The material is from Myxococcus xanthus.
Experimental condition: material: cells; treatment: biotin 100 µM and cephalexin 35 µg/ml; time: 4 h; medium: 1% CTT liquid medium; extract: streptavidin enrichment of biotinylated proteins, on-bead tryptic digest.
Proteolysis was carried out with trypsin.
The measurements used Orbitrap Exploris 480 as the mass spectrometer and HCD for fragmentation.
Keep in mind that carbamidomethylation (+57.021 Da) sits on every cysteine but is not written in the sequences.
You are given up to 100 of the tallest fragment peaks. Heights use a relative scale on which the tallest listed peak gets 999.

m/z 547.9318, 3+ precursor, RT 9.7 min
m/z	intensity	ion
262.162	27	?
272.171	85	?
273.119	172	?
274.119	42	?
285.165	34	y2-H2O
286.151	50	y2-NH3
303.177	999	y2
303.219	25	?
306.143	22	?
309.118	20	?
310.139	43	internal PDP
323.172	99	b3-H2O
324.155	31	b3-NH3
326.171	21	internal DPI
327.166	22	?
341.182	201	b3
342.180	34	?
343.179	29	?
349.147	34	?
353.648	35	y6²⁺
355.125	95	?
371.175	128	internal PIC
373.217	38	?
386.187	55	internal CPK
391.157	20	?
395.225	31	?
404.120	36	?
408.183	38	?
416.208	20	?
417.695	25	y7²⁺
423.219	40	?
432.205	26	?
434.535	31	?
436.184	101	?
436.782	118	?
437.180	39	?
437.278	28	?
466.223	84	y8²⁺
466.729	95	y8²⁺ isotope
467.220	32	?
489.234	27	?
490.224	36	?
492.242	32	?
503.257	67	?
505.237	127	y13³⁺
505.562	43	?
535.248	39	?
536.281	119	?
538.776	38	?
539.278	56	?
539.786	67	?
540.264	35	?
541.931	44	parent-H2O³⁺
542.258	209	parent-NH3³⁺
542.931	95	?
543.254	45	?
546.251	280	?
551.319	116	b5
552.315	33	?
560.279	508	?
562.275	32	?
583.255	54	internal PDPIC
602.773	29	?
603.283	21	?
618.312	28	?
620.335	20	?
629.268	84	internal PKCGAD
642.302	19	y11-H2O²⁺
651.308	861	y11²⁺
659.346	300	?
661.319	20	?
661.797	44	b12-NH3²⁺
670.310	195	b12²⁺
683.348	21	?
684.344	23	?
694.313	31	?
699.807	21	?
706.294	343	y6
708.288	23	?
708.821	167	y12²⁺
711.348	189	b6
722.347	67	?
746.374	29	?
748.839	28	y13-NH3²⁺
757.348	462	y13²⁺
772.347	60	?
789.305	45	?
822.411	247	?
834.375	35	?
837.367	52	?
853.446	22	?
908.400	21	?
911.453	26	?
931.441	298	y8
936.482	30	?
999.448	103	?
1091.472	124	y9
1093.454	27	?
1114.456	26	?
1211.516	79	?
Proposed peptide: KPDPICPKCGADQR
How sure: 0.99
PTMs: only the fixed ones